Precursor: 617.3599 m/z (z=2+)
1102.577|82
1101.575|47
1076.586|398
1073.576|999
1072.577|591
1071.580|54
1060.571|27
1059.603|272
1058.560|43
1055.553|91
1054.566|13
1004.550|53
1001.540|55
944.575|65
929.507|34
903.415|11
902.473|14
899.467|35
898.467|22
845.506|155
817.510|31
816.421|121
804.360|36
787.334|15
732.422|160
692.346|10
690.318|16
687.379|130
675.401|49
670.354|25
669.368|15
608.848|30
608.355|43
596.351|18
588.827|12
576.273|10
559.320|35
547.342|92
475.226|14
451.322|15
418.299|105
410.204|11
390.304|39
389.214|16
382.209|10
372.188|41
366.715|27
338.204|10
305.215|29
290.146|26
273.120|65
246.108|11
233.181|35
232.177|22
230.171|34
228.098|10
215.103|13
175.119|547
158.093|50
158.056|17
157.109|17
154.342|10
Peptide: [+304.2071]-IEQGIVDR
Estimated confidence: high, 99%
Monoisotopic mass: 1232.7049 Da
Precursor error: +0.2 ppm
Share of listed intensity explained: 43%
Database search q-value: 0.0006
Protein: Volume-regulated anion channel subunit LRRC8A (Lrrc8a, Q80WG5)
Species: Mus musculus
Neutral mass: 1232.705 Da
Order not shown by the fragments: none
Fragment annotation:
1102.577|82 (?)
1101.575|47 (?)
1076.586|398 (?)
1073.576|999 (?)
1072.577|591 (?)
1071.580|54 (?)
1060.571|27 (?)
1059.603|272 (b7)
1058.560|43 (?)
1055.553|91 (?)
1054.566|13 (?)
1004.550|53 (?)
1001.540|55 (?)
944.575|65 (b6)
929.507|34 (?)
903.415|11 (?)
902.473|14 (?)
899.467|35 (?)
898.467|22 (?)
845.506|155 (b5)
817.510|31 (a5)
816.421|121 (y7)
804.360|36 (?)
787.334|15 (?)
732.422|160 (b4)
692.346|10 (?)
690.318|16 (?)
687.379|130 (y6)
675.401|49 (b3)
670.354|25 (y6-NH3)
669.368|15 (y6-H2O)
608.848|30 (p-NH3++)
608.355|43 (p-H2O++)
596.351|18 (?)
588.827|12 (?)
576.273|10 (?)
559.320|35 (y5)
547.342|92 (b2)
475.226|14 (?)
451.322|15 (?)
418.299|105 (b1)
410.204|11 (?)
390.304|39 (a1)
389.214|16 (y3)
382.209|10 (?)
372.188|41 (y3-NH3)
366.715|27 (?)
338.204|10 (?)
305.215|29 (whole tag)
290.146|26 (y2)
273.120|65 (y2-NH3)
246.108|11 (?)
233.181|35 (?)
232.177|22 (?)
230.171|34 (?)
228.098|10 (?)
215.103|13 (int VD)
175.119|547 (y1)
158.093|50 (y1-NH3)
158.056|17 (?)
157.109|17 (y1-H2O)
154.342|10 (?)

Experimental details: Sample species: Mus musculus. Proximity biotinylation with an Arl13b-TurboID knock-in mouse was used to map the proteome of primary cilia in brain and compare it with kidney cilia. Streptavidin-enriched biotinylated proteins from TurboID and control tissues were quantified by multiplexed TMTpro proteomics after high-pH fractionation. Conditions of this sample: extract: streptavidin-enriched biotinylated proteins; fraction: fraction 3. Protein cleavage by trypsin. Peptides were fragmented with HCD.